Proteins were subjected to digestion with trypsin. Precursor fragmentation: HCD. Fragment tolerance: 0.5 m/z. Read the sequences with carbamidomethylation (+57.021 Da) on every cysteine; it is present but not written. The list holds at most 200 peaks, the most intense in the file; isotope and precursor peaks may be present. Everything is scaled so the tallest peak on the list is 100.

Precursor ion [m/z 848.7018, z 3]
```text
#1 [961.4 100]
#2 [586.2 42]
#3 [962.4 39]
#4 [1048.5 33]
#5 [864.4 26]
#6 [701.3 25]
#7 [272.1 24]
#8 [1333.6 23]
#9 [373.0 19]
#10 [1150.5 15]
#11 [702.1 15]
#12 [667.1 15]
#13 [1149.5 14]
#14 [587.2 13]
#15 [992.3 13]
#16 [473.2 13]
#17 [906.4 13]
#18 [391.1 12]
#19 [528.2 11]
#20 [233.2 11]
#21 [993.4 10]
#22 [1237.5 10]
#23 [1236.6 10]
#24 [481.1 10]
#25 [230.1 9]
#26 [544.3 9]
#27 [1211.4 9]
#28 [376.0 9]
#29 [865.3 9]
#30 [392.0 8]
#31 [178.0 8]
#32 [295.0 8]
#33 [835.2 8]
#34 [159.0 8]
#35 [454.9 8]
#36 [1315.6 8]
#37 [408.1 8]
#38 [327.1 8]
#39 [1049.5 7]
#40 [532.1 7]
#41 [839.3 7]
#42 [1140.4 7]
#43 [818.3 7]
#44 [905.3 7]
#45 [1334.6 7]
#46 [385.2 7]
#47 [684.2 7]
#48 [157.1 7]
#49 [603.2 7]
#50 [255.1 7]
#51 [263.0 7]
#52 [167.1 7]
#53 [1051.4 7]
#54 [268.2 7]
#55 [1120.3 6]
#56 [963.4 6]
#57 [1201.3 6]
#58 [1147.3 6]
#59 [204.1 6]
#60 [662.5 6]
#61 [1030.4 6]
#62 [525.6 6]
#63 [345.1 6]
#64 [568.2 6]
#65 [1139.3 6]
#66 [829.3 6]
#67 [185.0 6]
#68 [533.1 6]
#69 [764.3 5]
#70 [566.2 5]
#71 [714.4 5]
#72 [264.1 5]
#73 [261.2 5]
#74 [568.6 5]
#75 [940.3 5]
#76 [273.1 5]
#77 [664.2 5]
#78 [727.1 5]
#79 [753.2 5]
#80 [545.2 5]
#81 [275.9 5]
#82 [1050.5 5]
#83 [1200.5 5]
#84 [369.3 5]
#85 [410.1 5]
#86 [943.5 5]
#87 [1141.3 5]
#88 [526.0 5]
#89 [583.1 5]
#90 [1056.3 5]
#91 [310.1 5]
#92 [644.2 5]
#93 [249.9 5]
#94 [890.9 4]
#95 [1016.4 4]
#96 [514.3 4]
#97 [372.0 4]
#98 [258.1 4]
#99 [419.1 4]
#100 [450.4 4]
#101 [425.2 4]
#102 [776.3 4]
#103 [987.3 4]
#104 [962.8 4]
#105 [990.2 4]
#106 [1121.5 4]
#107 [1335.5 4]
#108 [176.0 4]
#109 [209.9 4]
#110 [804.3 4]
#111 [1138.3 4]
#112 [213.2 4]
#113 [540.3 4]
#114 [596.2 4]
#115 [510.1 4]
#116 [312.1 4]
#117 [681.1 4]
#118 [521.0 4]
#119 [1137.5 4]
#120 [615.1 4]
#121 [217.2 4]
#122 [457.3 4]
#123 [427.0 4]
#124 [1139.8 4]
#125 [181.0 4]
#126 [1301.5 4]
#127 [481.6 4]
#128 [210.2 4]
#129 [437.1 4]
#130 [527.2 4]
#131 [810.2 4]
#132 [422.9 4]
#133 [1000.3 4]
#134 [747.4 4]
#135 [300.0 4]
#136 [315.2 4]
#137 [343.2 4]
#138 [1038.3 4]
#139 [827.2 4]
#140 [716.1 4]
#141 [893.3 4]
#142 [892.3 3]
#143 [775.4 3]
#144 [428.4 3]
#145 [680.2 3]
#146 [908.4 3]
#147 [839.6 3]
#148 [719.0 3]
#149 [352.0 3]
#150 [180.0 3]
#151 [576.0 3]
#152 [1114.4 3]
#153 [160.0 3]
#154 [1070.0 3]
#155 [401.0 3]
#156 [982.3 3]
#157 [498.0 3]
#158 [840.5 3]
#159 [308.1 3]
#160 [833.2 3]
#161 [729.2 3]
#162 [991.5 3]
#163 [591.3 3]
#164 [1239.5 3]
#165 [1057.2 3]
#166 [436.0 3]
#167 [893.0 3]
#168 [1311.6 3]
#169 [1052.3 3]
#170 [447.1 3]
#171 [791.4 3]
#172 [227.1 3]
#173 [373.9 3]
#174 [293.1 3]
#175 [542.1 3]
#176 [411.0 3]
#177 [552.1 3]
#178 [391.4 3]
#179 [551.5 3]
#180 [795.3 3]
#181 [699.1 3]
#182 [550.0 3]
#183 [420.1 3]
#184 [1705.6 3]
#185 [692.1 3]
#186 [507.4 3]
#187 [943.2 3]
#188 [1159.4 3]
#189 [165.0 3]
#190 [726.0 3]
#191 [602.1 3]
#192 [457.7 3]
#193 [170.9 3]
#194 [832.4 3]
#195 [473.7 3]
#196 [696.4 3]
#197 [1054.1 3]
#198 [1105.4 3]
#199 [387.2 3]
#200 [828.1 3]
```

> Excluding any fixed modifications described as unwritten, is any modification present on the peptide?
Yes, as follows: oxidation on M5 and oxidation on M6.

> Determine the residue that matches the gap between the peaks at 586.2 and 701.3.
Gap: 115.1 | Match: aspartate (D) | Residue mass: 115.0

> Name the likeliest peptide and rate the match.
SAIIM[Oxidation]M[Oxidation]CPDCPSTSPYDLSNPR - 99%

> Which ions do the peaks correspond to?
473.2 y4 | 586.2 y5 | 701.3 y6 | 864.4 y7 | 961.4 y8 | 481.1 y8(2+) | 1048.5 y9 | 1149.5 y10 | 1236.6 y11 | 1333.6 y12 | 667.1 y12(2+) | 1705.6 y15 | 159.0 b2 | 385.2 b4 | 839.3 b7 | 1051.4 b9 | 1211.4 b10 | 1030.4 y9-18 | 514.3 b5-18 | 272.1 y2 or b3 | 587.2 y5 isotope | 865.3 y7 isotope | 962.4 y8 isotope | 1049.5 y9 isotope | 1052.3 b9 isotope | 1334.6 y12 isotope

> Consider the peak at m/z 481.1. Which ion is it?
The ion observed at m/z 481.1 is y8(2+). It represents the last 8 residues (PYDLSNPR), charge 2+.

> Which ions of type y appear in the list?
y4, y5, y6, y7, y8, y9, y10, y11, y12 and y15.

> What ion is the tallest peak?
m/z 961.4, ion y8, the last 8 residues (PYDLSNPR), charge 1+.

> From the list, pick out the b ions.
b2, b4, b7, b9 and b10.